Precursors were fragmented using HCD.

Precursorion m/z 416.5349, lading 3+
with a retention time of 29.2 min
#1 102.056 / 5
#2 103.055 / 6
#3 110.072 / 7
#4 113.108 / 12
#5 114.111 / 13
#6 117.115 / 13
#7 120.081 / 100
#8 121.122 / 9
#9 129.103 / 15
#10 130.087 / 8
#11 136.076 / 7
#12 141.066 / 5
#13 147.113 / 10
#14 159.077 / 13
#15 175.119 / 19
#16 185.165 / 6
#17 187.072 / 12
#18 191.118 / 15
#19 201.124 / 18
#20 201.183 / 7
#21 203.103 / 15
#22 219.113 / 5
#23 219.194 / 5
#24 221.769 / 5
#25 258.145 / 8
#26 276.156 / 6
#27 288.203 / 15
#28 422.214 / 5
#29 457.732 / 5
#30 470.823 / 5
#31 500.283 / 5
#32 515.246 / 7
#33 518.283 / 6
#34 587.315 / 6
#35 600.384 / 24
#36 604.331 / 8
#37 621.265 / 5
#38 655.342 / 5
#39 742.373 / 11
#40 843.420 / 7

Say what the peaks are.
y1 at 147.113; y2 at 276.156; y3^2 at 203.103; y4 at 518.283; y5 at 655.342; y6 at 742.373; y7 at 843.420; y7^2 at 422.214; y8^2 at 457.732; y9^2 at 515.246; b2 at 219.113; y1-H2O at 129.103; y1-NH3 at 130.087; y2-H2O at 258.145; a2 at 191.118; internal AD-CO at 159.077; internal AD at 187.072; immonium E at 102.056; immonium H at 110.072; immonium F at 120.081

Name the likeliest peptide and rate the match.
1. FADATSHLEEK, confident

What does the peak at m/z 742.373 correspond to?
m/z 742.373: y6, the last 6 residues (SHLEEK), charge 1+.